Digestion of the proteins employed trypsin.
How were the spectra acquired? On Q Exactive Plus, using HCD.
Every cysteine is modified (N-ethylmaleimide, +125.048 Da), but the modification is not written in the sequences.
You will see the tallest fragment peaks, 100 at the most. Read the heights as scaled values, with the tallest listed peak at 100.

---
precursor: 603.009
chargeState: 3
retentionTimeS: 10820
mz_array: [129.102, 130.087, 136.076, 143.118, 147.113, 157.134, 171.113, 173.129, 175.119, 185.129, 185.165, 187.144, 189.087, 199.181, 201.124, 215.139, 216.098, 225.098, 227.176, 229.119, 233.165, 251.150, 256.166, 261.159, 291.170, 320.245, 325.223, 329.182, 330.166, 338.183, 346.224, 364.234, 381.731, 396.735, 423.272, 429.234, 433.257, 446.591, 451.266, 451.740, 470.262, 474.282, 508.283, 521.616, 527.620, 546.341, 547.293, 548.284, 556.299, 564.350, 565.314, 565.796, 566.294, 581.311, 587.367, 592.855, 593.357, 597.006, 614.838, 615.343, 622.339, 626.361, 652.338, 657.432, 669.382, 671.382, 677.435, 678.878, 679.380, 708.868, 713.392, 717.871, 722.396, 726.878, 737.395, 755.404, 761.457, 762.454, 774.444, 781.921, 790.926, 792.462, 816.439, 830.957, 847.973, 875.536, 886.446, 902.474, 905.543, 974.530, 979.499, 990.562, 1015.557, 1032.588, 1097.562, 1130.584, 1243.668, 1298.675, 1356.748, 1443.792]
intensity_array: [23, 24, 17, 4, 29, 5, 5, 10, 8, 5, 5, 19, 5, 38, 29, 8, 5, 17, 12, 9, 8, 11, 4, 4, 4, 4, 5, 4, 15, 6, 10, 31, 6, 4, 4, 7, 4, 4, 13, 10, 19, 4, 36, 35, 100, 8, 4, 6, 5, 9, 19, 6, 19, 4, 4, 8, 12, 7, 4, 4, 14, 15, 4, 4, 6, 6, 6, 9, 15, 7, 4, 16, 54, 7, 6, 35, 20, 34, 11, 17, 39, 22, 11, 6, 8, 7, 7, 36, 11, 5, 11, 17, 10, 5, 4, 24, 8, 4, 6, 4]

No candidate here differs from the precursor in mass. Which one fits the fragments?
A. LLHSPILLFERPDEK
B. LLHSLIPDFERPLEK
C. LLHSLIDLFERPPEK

The answer is C. b and y ions matched in the spectrum: 10 for A, 16 for B and 27 for C.

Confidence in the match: 99%
Annotation: y1-H2O = 129.102; y1-NH3 = 130.087; y1 = 147.113; int. SL-CO = 173.129; a2 = 199.181; int. SL = 201.124; int. HS = 225.098; b2 = 227.176; int. ID = 229.119; int. LF-CO = 233.165; int. LH = 251.150; int. LF = 261.159; int. LHS = 338.183; b3-H2O = 346.224; b3 = 364.234; b7²⁺ = 396.735; a4 = 423.272; int. SLID = 429.234; b4-H2O = 433.257; b4 = 451.266; y7²⁺ = 451.740; y4 = 470.262; y8²⁺ = 508.283; y13³⁺ = 527.620; b5-H2O = 546.341; b5 = 564.350; y14³⁺ = 565.314; y9²⁺ = 565.796; prec-H2O³⁺ = 597.006; y10²⁺ = 622.339; y5 = 626.361; b11²⁺ = 669.382; b6 = 677.435; y11²⁺ = 678.878; y11²⁺ M+1 = 679.380; y12-H2O²⁺ = 713.392; y12²⁺ = 722.396; y6-H2O = 737.395; y6 = 755.404; b7-H2O = 774.444; y13-H2O²⁺ = 781.921; y13²⁺ = 790.926; b7 = 792.462; b14²⁺ = 830.957; y7 = 902.474; b8 = 905.543; y8 = 1015.557; y9 = 1130.584; y10 = 1243.668; y11 = 1356.748; y12 = 1443.792
Probable co-eluting peptide: TLDLPIYLTR (2+, m/z 602.85): y1 = 175.119; b2 = 215.139; b3 = 330.166; y6 = 762.454; y7 = 875.536; y8 = 990.562